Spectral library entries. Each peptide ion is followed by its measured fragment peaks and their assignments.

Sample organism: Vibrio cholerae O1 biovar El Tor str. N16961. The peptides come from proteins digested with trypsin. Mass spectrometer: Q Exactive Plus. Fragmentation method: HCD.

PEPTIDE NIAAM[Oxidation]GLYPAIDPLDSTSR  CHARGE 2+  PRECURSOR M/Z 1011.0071
110.0708 (I=3)
112.0501 (I=2)
129.1014 (I=4)
136.0749 (I=3) "imm. Y"
150.2129 (I=2)
152.0551 (I=3)
155.1171 (I=3)
175.1182 (I=4) "y1"
200.1386 (I=13) "a2"
228.1325 (I=13) "b2"
229.1163 (I=4) "internal ID"
229.2126 (I=4)
299.1685 (I=13) "b3"
318.1461 (I=5) "internal M[Oxidation]GL"
370.2058 (I=12) "b4"
432.2260 (I=5)
450.2281 (I=17) "y4"
460.2201 (I=4)
557.2316 (I=4) "b6-NH3"
573.3016 (I=3)
574.2588 (I=5) "b6"
659.3536 (I=5) "a7"
670.3176 (I=4) "b7-NH3"
687.3464 (I=16) "b7"
775.3889 (I=75) "y7"
786.4009 (I=9)
833.3796 (I=11) "b8-NH3"
850.4047 (I=9) "b8"
890.4103 (I=9) "y8"
927.4472 (I=9)
1003.5021 (I=3) "y9"
1074.5228 (I=4) "y10"
1171.3434 (I=4)
1171.5918 (I=100) "y11"
1334.6550 (I=30) "y12"
1336.6321 (I=5)
1504.7330 (I=13) "y14"
Estimated confidence: 0.99